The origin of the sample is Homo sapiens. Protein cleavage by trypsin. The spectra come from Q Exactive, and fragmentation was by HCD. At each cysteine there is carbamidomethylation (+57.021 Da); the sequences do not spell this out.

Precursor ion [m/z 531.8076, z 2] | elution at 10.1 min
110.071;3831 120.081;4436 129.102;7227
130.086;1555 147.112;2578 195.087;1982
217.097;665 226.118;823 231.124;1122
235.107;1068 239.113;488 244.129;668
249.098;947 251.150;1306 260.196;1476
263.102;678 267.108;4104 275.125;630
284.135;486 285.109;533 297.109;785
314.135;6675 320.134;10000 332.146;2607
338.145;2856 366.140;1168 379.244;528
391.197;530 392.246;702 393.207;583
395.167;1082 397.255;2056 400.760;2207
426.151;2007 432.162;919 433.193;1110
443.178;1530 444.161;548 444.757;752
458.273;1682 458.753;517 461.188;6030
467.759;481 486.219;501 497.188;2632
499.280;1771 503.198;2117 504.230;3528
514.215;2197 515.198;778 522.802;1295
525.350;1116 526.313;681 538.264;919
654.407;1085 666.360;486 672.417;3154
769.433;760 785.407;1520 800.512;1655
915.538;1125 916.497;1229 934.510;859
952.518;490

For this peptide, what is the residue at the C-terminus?
K (lysine).

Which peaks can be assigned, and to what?
147.112: y1
260.196: y2
397.255: y3
525.350: y4
672.417: y5
800.512: y6
400.760: y6²⁺
915.538: y7
458.273: y7²⁺
263.102: b2
391.197: b3
538.264: b4
666.360: b5
916.497: b7
458.753: b7²⁺
129.102: y1-H2O
130.086: y1-NH3
379.244: y3-H2O
392.246: y6-NH3²⁺
785.407: b6-H2O
393.207: b6-H2O²⁺
235.107: a2
522.802: parent-H2O²⁺
526.313: int FKHL
110.071: Imm-H
120.081: Imm-F

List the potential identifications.
FDKFKHLK (prob. 0.99)

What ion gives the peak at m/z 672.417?
At m/z 672.417: y5, corresponding to the last 5 residues (FKHLK), charge 1+.